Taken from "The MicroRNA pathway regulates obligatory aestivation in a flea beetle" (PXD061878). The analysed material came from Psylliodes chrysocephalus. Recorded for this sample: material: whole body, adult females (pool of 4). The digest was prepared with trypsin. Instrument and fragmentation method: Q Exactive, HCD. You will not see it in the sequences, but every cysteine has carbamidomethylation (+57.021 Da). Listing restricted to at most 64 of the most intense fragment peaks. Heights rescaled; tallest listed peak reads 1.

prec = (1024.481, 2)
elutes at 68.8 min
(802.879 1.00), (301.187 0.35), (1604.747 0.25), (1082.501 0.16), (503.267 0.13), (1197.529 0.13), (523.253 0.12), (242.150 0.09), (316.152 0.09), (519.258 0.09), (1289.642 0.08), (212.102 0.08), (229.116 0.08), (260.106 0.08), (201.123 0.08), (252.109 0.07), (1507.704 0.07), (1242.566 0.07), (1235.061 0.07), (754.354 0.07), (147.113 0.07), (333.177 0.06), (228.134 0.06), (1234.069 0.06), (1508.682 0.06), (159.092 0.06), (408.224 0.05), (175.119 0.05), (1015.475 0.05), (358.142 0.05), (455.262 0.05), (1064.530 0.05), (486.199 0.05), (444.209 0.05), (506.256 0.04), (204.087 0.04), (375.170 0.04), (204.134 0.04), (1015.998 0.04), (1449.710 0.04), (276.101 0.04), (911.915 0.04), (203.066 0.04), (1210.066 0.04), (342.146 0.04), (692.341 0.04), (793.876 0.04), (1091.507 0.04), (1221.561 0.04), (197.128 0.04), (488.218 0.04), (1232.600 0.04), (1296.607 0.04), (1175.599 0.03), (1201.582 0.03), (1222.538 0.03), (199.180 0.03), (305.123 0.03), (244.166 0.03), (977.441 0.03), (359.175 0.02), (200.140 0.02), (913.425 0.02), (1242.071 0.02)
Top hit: SDLQPPNVN(deam)GWFWSGSGAK
Conf.: 0.99
Modified residues: deamidation on N9
Calculated mass: 2046.9436 Da
Intensity explained: 55%
Residues the ladder does not order: S1-D2, P6-N7, G10-F12, S14-A18
Ion assignments: 802.88 = y15(2+), 1604.75 = y15, 1082.50 = y10, 1197.53 = y11, 523.25 = b5-H2O, 242.15 = int(LQ), 316.15 = b3, 212.10 = int(PN), 229.12 = int(DL), 201.12 = y2-NH3, 1507.70 = y14, 754.35 = y14(2+), 147.11 = y1, 159.09 = Imm-W, 408.22 = int(PPNV), 1015.48 = parent-H2O(2+), 444.21 = b4, 506.26 = y6, 203.07 = b2, 692.34 = y7, 793.88 = y15-H2O(2+), 1296.61 = y12, 200.14 = y2-H2O